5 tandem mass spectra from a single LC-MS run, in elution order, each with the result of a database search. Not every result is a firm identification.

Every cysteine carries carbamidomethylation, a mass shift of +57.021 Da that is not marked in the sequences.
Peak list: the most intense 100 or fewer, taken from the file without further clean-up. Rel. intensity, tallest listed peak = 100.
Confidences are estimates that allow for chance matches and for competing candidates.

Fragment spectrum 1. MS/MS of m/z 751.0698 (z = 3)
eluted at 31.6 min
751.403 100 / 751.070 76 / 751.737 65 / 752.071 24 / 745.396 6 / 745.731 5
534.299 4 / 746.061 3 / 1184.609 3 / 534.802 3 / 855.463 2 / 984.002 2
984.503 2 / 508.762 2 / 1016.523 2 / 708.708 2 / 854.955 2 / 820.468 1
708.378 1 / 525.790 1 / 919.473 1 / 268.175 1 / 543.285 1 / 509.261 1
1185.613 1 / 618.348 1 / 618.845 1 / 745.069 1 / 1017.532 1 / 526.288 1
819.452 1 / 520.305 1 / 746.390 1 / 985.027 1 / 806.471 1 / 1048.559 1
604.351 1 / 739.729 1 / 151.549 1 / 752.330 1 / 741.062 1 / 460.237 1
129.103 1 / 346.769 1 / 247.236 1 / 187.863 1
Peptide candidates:
1. KREEAPSLRPAPP[+15.9949]PISGGGYR (confidence 0.15)
2. KREEAPSLRPAPPP[+15.9949]ISGGGYR (confidence 0.15)
Too few site-determining ions to place the modification firmly.
Precursor neutral mass: 2250.188 Da
Fragment ions (top candidate):
  919.473 y9
  460.237 y9++
  1016.523 y10
  508.762 y10++
  1184.609 y12
  819.452 y16++
  854.955 y17++
  984.002 y19++
  543.285 b4
  534.299 b9++
  618.348 b11++
  268.175 b2-NH3
  525.790 b9-NH3++
  745.069 precursor-H2O+++
  745.396 precursor-NH3+++
  751.070 precursor+++
  509.261 y10++ 13C
  526.288 b9-NH3++ 13C
  534.802 b9++ 13C
  618.845 b11++ 13C
  745.731 precursor-NH3+++ 13C
  746.061 precursor-NH3+++ 13C2
  746.390 precursor-NH3+++ 13C3
  751.403 precursor+++ 13C
  751.737 precursor+++ 13C2
  752.071 precursor+++ 13C3
  855.463 y17++ 13C
  984.503 y19++ 13C
  1017.532 y10 13C
  1185.613 y12 13C

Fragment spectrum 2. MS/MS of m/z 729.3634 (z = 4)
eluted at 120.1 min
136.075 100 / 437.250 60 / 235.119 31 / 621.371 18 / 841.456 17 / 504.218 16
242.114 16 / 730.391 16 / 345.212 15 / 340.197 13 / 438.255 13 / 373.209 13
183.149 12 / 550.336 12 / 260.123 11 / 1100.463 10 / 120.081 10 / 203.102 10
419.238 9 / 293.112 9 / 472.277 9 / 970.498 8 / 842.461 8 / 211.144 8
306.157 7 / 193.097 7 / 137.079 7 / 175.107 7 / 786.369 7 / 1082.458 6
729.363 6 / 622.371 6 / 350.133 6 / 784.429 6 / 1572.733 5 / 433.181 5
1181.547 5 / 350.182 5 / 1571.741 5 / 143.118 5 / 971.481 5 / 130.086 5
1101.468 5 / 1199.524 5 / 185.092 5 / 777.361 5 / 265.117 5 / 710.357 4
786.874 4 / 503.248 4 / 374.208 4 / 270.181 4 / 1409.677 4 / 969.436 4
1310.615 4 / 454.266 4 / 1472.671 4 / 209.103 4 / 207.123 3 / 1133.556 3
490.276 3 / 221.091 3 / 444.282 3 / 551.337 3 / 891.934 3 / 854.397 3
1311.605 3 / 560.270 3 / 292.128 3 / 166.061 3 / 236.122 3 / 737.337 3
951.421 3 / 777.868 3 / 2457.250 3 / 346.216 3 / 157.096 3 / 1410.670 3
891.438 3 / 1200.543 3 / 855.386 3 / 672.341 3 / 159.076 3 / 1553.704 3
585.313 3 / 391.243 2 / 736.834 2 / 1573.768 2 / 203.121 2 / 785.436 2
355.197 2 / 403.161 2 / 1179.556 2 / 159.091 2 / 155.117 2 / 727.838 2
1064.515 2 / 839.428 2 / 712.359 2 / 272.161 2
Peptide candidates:
1. TTGIVMDSGDGVTHTVPIYEGYALPHAI (confidence 0.99)
Precursor mass error: +0.9 ppm | Intensity explained: 77% | Bonds covered: 14 of 27 | Precursor neutral mass: 2913.424 Da | Termini: one end was not made by the enzyme
Fragment ions:
  340.197 y3
  437.250 y4
  550.336 y5
  621.371 y6
  784.429 y7
  841.456 y8
  970.498 y9
  1133.556 y10
  203.102 b2
  260.123 b3
  373.209 b4
  472.277 b5
  1472.671 b15
  736.834 b15++
  1571.741 b16
  786.369 b16++
  891.438 b18++
  419.238 y4-H2O
  185.092 b2-H2O
  242.114 b3-H2O
  355.197 b4-H2O
  454.266 b5-H2O
  585.313 b6-H2O
  1553.704 b16-H2O
  777.361 b16-H2O++
  175.107 a2
  345.212 a4
  444.282 a5
  729.363 precursor++++
  157.096 int. GV
  159.076 int. TG
  183.149 int. PI-CO
  193.097 int. GY-CO
  207.123 int. PH-CO
  209.103 int. HA
  211.144 int. PI
  221.091 int. GY
  235.119 int. PH
  265.117 int. YE-CO
  270.181 int. GIV
  272.161 int. TGI
  292.128 int. GYA
  293.112 int. YE
  306.157 int. PHA
  350.133 int. YEG
  374.208 int. PIY
  503.248 int. PIYE
  560.270 int. PIYEG
  136.075 immonium Y
  137.079 immonium Y 13C
  236.122 int. PH 13C
  346.216 a4 13C
  438.255 y4 13C
  551.337 y5 13C
  622.371 y6 13C
  737.337 b15++ 13C
  777.868 b16-H2O++ 13C
  785.436 y7 13C
  786.874 b16++ 13C
  842.461 y8 13C
  891.934 b18++ 13C
  1572.733 b16 13C

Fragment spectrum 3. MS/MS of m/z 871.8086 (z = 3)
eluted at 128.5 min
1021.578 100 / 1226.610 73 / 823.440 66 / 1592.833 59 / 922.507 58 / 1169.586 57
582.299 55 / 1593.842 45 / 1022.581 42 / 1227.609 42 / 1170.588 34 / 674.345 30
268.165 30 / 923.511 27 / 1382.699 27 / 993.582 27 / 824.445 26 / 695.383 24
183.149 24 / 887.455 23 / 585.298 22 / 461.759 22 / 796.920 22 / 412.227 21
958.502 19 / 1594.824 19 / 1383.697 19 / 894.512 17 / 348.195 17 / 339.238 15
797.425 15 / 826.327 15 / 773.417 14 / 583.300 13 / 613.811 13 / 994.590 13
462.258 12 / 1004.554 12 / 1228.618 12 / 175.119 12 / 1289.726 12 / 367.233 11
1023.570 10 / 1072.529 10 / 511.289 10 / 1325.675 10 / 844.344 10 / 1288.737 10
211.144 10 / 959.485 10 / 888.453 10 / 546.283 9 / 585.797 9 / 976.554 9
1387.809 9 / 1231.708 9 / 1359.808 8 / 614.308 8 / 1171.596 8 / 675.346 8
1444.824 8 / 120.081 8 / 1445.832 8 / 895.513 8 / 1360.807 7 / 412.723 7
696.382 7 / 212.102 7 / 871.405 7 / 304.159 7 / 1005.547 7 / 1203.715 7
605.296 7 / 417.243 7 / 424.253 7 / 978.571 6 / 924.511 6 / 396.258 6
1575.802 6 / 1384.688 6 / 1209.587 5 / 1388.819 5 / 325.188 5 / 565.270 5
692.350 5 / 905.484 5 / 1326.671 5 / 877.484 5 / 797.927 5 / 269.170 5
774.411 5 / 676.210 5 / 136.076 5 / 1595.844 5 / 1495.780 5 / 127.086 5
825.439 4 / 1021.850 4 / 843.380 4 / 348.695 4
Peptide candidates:
1. [+43.0058]-RLPGDIQVVPIGVGPNANVQELER (confidence 0.85)
Precursor mass error: +0.2 ppm | Intensity explained: 88% | Bonds covered: 19 of 23 | Precursor neutral mass: 2612.404 Da
Fragment ions:
  175.119 y1
  304.159 y2
  417.243 y3
  546.283 y4
  674.345 y5
  773.417 y6
  887.455 y7
  958.502 y8
  1072.529 y9
  1169.586 y10
  585.298 y10++
  1226.610 y11
  613.811 y11++
  1325.675 y12
  1382.699 y13
  1495.780 y14
  1592.833 y15
  796.920 y15++
  582.299 b5
  695.383 b6
  348.195 b6++
  823.440 b7
  412.227 b7++
  922.507 b8
  461.759 b8++
  1021.578 b9
  511.289 b9++
  1231.708 b11
  1288.737 b12
  1387.809 b13
  1444.824 b14
  1209.587 y11-NH3
  605.296 y11-NH3++
  1575.802 y15-NH3
  565.270 b5-NH3
  905.484 b8-NH3
  1004.554 b9-NH3
  894.512 a8
  993.582 a9
  1203.715 a11
  1359.808 a13
  183.149 int. LP-CO
  211.144 int. LP
  212.102 int. PN
  268.165 int. LPG
  367.233 int. VPIG
  424.253 int. QVVP
  269.170 int. LPG 13C
  348.695 b6++ 13C
  462.258 b8++ 13C
  583.300 b5 13C
  585.797 y10++ 13C
  614.308 y11++ 13C
  675.346 y5 13C
  696.382 b6 13C
  797.425 y15++ 13C
  797.927 y15++ 13C2
  824.445 b7 13C
  888.453 y7 13C
  895.513 a8 13C
  923.511 b8 13C
  924.511 b8 13C2
  994.590 a9 13C
  1022.581 b9 13C
  1170.588 y10 13C
  1171.596 y10 13C2
  1227.609 y11 13C
  1228.618 y11 13C2
  1326.671 y12 13C
  1360.807 a13 13C
  1383.697 y13 13C
  1388.819 b13 13C
  1445.832 b14 13C
  1593.842 y15 13C

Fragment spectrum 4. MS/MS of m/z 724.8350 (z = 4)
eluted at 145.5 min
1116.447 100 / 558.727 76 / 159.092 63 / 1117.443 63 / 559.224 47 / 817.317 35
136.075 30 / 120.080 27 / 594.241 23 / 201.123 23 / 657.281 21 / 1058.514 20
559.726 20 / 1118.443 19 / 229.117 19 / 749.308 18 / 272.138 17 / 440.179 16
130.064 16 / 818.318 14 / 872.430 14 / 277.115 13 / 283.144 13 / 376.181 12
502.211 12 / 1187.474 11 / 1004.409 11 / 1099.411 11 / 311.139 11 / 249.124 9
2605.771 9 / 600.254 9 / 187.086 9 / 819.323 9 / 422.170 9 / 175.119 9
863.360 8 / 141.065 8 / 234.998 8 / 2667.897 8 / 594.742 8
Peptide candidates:
1. EVIQSDSLWLVEFYAPW[+15.9949]CGHCQR (confidence 0.50)
2. EVIQSDSLWLVEFYAP[+15.9949]WCGHCQR (confidence 0.25)
Too few site-determining ions to place the modification firmly.
Precursor neutral mass: 2895.311 Da
Fragment ions (top candidate):
  175.119 y1
  600.254 y4
  657.281 y5
  817.317 y6
  1116.447 y8
  558.727 y8++
  1187.474 y9
  594.241 y9++
  749.308 y11++
  863.360 y13++
  229.117 b2
  872.430 b8
  1058.514 b9
  1099.411 y8-NH3
  201.123 a2
  249.124 int. EF-CO
  277.115 int. EF
  283.144 int. FY-CO
  311.139 int. FY
  422.170 int. EFY-H2O
  440.179 int. EFY
  120.080 immonium F
  136.075 immonium Y
  159.092 immonium W
  559.224 y8++ 13C
  559.726 y8++ 13C2
  594.742 y9++ 13C
  818.318 y6 13C
  819.323 y6 13C2
  1117.443 y8 13C
  1118.443 y8 13C2

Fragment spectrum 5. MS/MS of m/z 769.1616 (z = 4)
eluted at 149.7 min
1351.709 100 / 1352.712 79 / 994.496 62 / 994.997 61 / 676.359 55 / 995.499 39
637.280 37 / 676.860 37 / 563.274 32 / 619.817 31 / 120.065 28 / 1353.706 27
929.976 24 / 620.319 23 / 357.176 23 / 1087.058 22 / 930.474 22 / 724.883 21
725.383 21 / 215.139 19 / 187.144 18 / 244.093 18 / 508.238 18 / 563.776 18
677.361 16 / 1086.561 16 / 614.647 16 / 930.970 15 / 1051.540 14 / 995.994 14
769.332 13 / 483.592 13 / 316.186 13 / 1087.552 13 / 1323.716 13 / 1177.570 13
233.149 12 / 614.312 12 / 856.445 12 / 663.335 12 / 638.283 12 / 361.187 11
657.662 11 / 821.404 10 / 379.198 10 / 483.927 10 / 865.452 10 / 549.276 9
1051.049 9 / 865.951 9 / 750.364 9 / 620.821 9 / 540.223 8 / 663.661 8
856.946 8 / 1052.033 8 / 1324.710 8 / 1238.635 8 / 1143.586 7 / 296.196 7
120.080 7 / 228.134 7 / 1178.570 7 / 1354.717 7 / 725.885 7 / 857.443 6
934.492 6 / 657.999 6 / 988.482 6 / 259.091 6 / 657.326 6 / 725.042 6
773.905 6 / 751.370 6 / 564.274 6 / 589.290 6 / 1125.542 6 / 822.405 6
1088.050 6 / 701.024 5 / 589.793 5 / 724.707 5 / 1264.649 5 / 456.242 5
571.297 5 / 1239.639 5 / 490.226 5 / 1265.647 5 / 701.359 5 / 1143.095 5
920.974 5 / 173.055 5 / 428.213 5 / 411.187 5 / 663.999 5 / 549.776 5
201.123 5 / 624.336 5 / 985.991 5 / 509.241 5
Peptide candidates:
1. SGNTFRPEVHLLPPPSEELALNELVTLT (confidence 0.99)
Precursor mass error: +1.3 ppm | Intensity explained: 81% | Bonds covered: 14 of 27 | Precursor neutral mass: 3072.617 Da | Termini: one end was not made by the enzyme
Fragment ions:
  120.065 y1
  233.149 y2
  988.482 b9
  1125.542 b10
  563.274 b10++
  1238.635 b11
  619.817 b11++
  1351.709 b12
  676.359 b12++
  724.883 b13++
  483.592 b13+++
  865.452 b16++
  929.976 b17++
  994.496 b18++
  663.335 b18+++
  701.024 b19+++
  1086.561 b20++
  724.707 b20+++
  1143.095 b21++
  1264.649 b23++
  215.139 y2-H2O
  316.186 y3-H2O
  856.445 b16-H2O++
  920.974 b17-H2O++
  985.991 b18-NH3++
  1323.716 a12
  201.123 int. VT
  228.134 int. LN
  244.093 int. NE
  259.091 int. EE
  357.176 int. LNE
  379.198 int. PPPS
  411.187 int. PPSE
  428.213 int. ALNE
  456.242 int. NELV
  508.238 int. PPPSE
  637.280 int. PPPSEE
  120.080 immonium F
  483.927 b13+++ 13C
  509.241 int. PPPSE 13C
  563.776 b10++ 13C
  564.274 b10++ 13C2
  620.319 b11++ 13C
  620.821 b11++ 13C2
  638.283 int. PPPSEE 13C
  676.860 b12++ 13C
  677.361 b12++ 13C2
  701.359 b19+++ 13C
  725.042 b20+++ 13C
  725.383 b13++ 13C
  725.885 b13++ 13C2
  856.946 b16-H2O++ 13C
  857.443 b16-H2O++ 13C2
  865.951 b16++ 13C
  930.474 b17++ 13C
  930.970 b17++ 13C2
  994.997 b18++ 13C
  995.499 b18++ 13C2
  995.994 b18++ 13C3
  1087.058 b20++ 13C
  1087.552 b20++ 13C2
  1088.050 b20++ 13C3
  1239.639 b11 13C
  1324.710 a12 13C
  1352.712 b12 13C
  1353.706 b12 13C2
  1354.717 b12 13C3

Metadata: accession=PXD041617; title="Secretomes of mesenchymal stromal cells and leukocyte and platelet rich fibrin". The sample analysed here came from Homo sapiens. Conditioned media (48 h supplement-free culture or L-PRF), 3 kDa ultrafiltration, BCA assay, 10 µg protein trypsin digested; 0.5 µg peptides on Ultimate 3000 nano-LC with Orbitrap Exploris 480, label-free quantitation. Conditions of this sample: material: L-PRF conditioned medium; extract: conditioned medium, 3 kDa ultrafiltration. Digestion: trypsin. Fragmented using HCD.